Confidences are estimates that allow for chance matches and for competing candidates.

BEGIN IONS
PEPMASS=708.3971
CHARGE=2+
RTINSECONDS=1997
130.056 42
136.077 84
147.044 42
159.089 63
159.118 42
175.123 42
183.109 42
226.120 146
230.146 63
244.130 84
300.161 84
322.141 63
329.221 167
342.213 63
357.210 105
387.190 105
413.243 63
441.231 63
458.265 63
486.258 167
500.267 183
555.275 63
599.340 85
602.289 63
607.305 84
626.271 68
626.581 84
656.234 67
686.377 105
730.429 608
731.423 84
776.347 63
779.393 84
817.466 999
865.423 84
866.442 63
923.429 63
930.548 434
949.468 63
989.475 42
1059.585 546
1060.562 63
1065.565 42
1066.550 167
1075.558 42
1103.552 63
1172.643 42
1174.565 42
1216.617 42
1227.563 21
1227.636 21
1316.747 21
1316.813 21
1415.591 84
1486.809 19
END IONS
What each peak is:
136.08  imm(Y)
226.12  b3-H2O
244.13  b3
329.22  a4
357.21  b4
387.19  int SGIE
413.24  int GIEI
458.27  a5
486.26  b5
599.34  b6
686.38  b7
730.43  y6
817.47  y7
930.55  y8
1059.59  y9
1316.75  y12
Proposed peptide: VSGIEISPYPVVR, 99%
Mods: none
Formula: C65H106N16O19
Monoisotopic mass: 1414.7820 Da
Error: -1.7 ppm
Matched intensity: 61%
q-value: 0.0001
Measured neutral mass: 1414.780 Da

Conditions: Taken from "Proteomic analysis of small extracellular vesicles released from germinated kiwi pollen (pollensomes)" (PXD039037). Sample: Actinidia chinensis. Sample conditions: material: extracellular vesicles from pollen; treatment: germinated pollen; medium: germination medium (10% sucrose, boric acid, calcium nitrate). Digestion: trypsin. The mass spectrometer was TripleTOF 6600.